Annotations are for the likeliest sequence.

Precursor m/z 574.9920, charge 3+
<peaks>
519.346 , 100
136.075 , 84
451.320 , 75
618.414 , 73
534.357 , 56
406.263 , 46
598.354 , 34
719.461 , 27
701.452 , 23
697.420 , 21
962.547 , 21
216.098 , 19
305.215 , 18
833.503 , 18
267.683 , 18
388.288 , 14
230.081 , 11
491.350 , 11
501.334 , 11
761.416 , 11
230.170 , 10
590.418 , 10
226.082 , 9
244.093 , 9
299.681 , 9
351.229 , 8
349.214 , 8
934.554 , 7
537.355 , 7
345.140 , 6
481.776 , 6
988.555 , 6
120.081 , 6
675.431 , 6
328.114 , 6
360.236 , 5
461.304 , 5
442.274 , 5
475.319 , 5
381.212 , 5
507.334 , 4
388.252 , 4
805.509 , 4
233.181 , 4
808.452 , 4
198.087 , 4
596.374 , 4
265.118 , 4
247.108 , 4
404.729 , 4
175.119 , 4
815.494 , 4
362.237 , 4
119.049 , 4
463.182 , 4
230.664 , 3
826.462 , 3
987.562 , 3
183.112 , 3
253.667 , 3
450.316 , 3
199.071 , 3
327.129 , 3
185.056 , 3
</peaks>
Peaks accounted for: 519.35 is b2+; 136.08 is Imm-Y; 451.32 is y1+; 618.41 is b3+; 534.36 is y2-CH4SO+; 406.26 is b1+; 598.35 is y2+; 719.46 is b4+; 701.45 is b4-H2O+; 697.42 is y3-CH4SO+; 962.55 is b6+; 216.10 is int TN; 305.22 is cleaved tag; 833.50 is b5+; 267.68 is y2-CH4SO++; 491.35 is a2+; 501.33 is b2-H2O+; 761.42 is y3+; 590.42 is a3+; 226.08 is int NE-H2O; 244.09 is int NE; 299.68 is y2++; 349.21 is y3-CH4SO++; 934.55 is a6+; 345.14 is int TNE; 381.21 is y3++; 805.51 is a5+; 198.09 is int TN-H2O; 815.49 is b5-H2O+; 826.46 is y4-CH4SO+; 327.13 is int TNE-H2O
Candidate: [TMTpro]-TIVTNEYM[Oxidation]K[TMTpro]
Confidence: firm
Close rivals: none in contention
Chemical formula: C64[13C]14H129N13[15N]4O23S
Theoretical neutral mass: 1721.9519 Da
Share of listed intensity explained: 81%
Precursor neutral mass: 1721.954 Da
Order not fixed by the main ion series: none

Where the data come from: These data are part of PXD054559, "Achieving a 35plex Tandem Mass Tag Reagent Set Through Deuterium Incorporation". Source species: Homo sapiens. Recorded for this sample: material: cells. The protease here was trypsin. Fragmentation type: HCD.